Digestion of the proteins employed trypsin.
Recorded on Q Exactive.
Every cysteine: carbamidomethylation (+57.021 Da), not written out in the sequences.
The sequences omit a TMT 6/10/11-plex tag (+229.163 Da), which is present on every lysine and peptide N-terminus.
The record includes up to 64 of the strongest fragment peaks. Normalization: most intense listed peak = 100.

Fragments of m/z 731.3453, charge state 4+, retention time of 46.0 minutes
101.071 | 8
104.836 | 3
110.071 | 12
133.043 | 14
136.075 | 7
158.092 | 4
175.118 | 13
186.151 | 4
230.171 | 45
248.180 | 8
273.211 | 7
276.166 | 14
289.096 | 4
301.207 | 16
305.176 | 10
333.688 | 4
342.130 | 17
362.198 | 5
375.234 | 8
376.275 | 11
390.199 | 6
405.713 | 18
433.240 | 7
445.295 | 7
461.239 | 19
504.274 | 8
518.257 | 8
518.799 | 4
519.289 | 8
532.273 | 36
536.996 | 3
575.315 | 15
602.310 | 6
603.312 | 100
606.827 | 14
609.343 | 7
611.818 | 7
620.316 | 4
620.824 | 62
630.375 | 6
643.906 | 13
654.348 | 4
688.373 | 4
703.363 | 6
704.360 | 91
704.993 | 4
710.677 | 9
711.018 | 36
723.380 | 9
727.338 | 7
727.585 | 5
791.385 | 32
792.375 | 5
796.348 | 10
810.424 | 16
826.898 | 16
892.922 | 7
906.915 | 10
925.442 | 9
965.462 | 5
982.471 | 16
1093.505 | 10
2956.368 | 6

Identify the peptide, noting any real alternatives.
CAGYDSKPEDACQGDSGGPHVTR 99%

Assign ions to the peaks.
101.071: immonium Q
110.071: immonium H
133.043: immonium C(cam)
136.075: immonium Y
158.092: y1-NH3
175.118: y1
230.171: cleaved tag
276.166: y2
305.176: y5^2+
333.688: y6^2+
342.130: int. PED
362.198: y7^2+
375.234: y3
390.199: b1
405.713: y8^2+
433.240: a2
461.239: b2
518.257: b3
609.343: y5
611.818: b7-H2O^2+
620.824: b7^2+
723.380: y7
791.385: b10^2+
796.348: b5
810.424: y8
826.898: b11^2+
906.915: b12^2+
925.442: y9
982.471: y10
1093.505: y11-NH3

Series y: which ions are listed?
y1, y2, y3, y5, y6, y7, y8, y9 and y10.

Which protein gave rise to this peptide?
Coagulation factor X (F10, A0A8C0S477), residues 416 to 438 (not unique: other genes encoding it, 1).

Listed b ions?
b1, b2, b3, b5, b7, b10, b11 and b12.